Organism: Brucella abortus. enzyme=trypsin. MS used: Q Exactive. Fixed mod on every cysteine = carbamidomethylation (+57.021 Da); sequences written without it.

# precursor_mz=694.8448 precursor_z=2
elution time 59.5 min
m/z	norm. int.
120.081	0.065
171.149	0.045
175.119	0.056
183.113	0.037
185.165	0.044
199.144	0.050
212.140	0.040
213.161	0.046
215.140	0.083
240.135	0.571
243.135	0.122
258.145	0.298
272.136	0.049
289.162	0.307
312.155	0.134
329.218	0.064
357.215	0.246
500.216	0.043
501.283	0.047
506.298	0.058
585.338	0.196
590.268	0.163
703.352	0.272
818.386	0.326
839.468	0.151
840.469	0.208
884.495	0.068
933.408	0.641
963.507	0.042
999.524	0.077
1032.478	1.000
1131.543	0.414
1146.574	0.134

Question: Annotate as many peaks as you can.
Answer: 175.12 (y_1) | 289.16 (y_2) | 590.27 (y_4) | 703.35 (y_5) | 818.39 (y_6) | 933.41 (y_7) | 1032.48 (y_8) | 1131.54 (y_9) | 258.15 (b_3) | 357.22 (b_4) | 272.14 (y_2-17) | 240.14 (b_3-18) | 329.22 (a_4) | 171.15 (int. VV-28) | 185.17 (int. IV-28) | 199.14 (int. VV) | 213.16 (int. IV)

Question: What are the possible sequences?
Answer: GSIVVDDLWDNR
Probability: 99%
Runners-up: n/a

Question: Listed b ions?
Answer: b3 and b4.

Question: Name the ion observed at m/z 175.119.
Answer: At m/z 175.119: y_1, corresponding to the last residue (R), charge 1+.